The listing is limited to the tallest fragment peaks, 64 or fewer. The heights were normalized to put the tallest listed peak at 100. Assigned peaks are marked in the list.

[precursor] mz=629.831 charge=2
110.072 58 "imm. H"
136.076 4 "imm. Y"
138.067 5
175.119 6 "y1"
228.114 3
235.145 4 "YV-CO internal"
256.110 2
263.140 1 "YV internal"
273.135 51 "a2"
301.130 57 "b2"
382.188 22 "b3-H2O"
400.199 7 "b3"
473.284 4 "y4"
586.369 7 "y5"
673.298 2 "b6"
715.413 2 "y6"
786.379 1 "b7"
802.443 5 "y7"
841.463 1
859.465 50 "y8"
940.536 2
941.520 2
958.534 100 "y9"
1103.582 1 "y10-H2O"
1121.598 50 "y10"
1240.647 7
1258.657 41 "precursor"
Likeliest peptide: HYVGSEIGQLR
ID confidence: almost certain, 99%
Chemical formula: C55H87N17O17 | Monoisotopic mass: 1257.6466 Da | Share of listed intensity explained: 96% | Cleavages seen: 8 of 10

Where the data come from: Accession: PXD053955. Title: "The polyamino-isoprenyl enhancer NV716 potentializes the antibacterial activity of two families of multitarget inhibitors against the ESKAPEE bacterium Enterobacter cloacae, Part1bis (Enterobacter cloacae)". The sample was prepared from Enterobacter cloacae. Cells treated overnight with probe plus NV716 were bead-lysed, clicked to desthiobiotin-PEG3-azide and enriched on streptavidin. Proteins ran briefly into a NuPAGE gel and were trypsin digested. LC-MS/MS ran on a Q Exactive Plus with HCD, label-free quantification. Conditions of this sample: strain: ATCC 23355; material: cell lysate; extract: streptavidin enrichment of click-labelled proteins. The proteins were cleaved with trypsin. Source instrument: Q Exactive Plus. The software merged each recognised isotope cluster into one peak at charge 1.